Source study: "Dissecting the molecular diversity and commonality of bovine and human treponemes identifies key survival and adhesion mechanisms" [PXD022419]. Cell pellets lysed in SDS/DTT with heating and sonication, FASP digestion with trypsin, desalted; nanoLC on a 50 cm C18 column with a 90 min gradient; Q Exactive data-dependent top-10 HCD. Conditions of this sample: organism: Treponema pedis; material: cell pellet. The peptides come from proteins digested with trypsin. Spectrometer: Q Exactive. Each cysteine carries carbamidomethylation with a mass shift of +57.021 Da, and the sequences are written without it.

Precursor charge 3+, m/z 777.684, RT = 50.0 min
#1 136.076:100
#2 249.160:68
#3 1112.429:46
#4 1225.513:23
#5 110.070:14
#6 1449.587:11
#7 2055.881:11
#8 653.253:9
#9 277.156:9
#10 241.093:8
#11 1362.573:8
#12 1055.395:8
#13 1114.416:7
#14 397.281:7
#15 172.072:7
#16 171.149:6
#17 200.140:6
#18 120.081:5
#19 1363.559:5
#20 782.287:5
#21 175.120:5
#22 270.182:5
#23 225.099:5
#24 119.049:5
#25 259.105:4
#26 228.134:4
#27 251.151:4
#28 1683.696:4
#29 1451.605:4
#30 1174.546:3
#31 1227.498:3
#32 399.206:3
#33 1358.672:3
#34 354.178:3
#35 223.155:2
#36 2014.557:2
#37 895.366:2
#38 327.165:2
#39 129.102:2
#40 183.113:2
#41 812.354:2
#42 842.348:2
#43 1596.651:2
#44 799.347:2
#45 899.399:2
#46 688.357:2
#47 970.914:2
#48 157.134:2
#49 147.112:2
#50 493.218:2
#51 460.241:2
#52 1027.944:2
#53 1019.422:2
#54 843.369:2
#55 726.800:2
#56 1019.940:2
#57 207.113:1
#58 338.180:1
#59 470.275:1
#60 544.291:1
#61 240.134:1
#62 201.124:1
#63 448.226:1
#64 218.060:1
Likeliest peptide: YINGSLSFSHLGCLECGTCR
ID confidence: near certain, 99%
Calculated monoisotopic mass: 2330.0242 Da
Intensity explained: 80%
Backbone bonds with an ion: 15 of 19
Protein: Ferredoxin like protein (TPE_1240, S5ZU79)
Residues: 50-69
Observed mass: 2330.030 Da
Residues the ladder does not order: Y1-I2, S5-L6, G17-C19
Peak labels: {"imm H": 110.070, "imm F": 120.081, "imm Y": 136.076, "int(NG)": 172.072, "y1": 175.120, "int(SL-H2O)": 183.113, "int(IN-CO)": 200.140, "int(SL)": 201.124, "int(GC)": 218.060, "int(HL-CO)": 223.155, "int(SH)": 225.099, "int(IN)": 228.134, "int(NGS-H2O)": 241.093, "a2": 249.160, "int(HL)": 251.151, "int(NGS)": 259.105, "b2": 277.156, "int(SHL)": 338.180, "b4": 448.226, "y4": 493.218, "y5": 653.253, "y6": 782.287, "y14 2+": 842.348, "y7": 895.366, "y17 2+": 970.914, "y18-NH3 2+": 1019.422, "y18 2+": 1027.944, "y8": 1055.395, "y9": 1112.429, "y10": 1225.513, "y11": 1362.573, "y12": 1449.587, "y13": 1596.651, "y14": 1683.696}